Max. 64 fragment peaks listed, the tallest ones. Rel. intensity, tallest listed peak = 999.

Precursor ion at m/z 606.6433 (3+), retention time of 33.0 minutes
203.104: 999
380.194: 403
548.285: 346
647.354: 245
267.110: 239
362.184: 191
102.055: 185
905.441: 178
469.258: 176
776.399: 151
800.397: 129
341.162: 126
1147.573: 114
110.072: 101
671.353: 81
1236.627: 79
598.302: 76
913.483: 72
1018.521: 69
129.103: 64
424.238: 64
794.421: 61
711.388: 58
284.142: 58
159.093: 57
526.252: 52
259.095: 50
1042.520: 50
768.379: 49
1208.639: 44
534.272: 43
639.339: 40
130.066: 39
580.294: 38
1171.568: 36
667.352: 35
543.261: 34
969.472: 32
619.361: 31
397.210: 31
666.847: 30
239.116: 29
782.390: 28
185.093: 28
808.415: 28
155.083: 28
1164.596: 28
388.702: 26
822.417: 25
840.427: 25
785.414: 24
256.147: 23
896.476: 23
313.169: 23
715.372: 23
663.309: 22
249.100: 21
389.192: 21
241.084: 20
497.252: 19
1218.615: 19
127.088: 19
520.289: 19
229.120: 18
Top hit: HEIPAVEELEKGPWPS
Match probability: 0.99
Also possible: none
PTMs: none | Elemental formula: C83H124N20O26 | Calculated mass: 1816.8996 Da | Error: +4.7 ppm | Matched intensity: 84% | Bond coverage: 12 of 15 | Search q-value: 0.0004 | Source protein: Dissimilatory sulfite reductase alpha subunit (SAMN02745219_00872, A0A1M6D9M2) | Residues: 39-54 | Cleavage: one end was not made by the enzyme | Residues whose order the peaks leave open: H1-E2, P4-A5, P15-S16
Interpreted peaks: [(102.055, "imm. E"), (110.072, "imm. H"), (127.088, "int(GP-CO)"), (155.083, "int(GP)"), (159.093, "imm. W"), (185.093, "y2-H2O+"), (203.104, "y2+"), (229.120, "int(VE)"), (239.116, "a2+"), (241.084, "int(EE-H2O)"), (249.100, "b2-H2O+"), (256.147, "int(PW-CO)"), (259.095, "int(EE)"), (267.110, "b2+"), (284.142, "int(PW)"), (341.162, "int(GPW)"), (362.184, "b3-H2O+"), (380.194, "b3+"), (388.702, "b7++"), (397.210, "int(PAVE)"), (469.258, "int(KGPW)"), (520.289, "a5+"), (526.252, "int(PAVEE)"), (543.261, "y5+"), (548.285, "b5+"), (619.361, "a6+"), (639.339, "int(PAVEEL)"), (647.354, "b6+"), (666.847, "b12++"), (667.352, "b12++ isotope"), (671.353, "y6+"), (715.372, "b13++"), (776.399, "b7+"), (782.390, "y7-H2O+"), (800.397, "y7+"), (808.415, "b14++"), (905.441, "b8+"), (913.483, "y8+"), (1018.521, "b9+"), (1042.520, "y9+"), (1147.573, "b10+"), (1171.568, "y10+")]

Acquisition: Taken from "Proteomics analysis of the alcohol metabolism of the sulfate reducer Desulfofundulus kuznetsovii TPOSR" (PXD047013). Organism of origin: Desulfofundulus sp. TPOSR. The protease used was trypsin. Instrument: Orbitrap Exploris 480 (fragmentation by HCD).